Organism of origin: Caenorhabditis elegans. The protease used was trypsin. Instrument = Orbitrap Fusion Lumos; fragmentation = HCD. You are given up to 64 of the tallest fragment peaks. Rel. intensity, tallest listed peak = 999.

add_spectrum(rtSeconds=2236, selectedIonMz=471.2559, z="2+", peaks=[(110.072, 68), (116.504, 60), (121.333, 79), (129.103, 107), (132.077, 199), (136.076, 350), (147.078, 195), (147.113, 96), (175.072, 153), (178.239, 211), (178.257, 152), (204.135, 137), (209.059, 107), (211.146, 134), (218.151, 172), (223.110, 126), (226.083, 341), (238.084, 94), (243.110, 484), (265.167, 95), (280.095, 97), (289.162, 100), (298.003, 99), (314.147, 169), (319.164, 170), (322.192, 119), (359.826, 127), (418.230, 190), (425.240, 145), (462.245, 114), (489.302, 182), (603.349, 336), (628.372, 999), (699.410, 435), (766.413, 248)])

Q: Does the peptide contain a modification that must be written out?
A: No, none to report.

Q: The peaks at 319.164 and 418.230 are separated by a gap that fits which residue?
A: For a gap of 99.066, the match is valine (V), with residue mass 99.068.

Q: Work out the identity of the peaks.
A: y1 +K (147.113); y2 +G (204.135); y3 +D (319.164); y4 +V (418.230); y6 +PI (628.372); y7 +A (699.410); b2 +NQ (243.110); b3 +A (314.147); y1-H2O (129.103); b2-NH3 (226.083); precursor-H2O++ (462.245); internal PI (211.146); internal PIVD (425.240)

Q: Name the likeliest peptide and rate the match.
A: NQAPIVDGK [0.99]

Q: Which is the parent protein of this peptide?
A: Nuclear migration protein nudC (nud-1, G5EE74), residues 202 to 210.

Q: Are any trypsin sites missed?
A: None were missed.

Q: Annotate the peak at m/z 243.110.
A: The ion b2 gives the peak at m/z 243.110; it corresponds to the first 2 residues (NQ), charge 1+.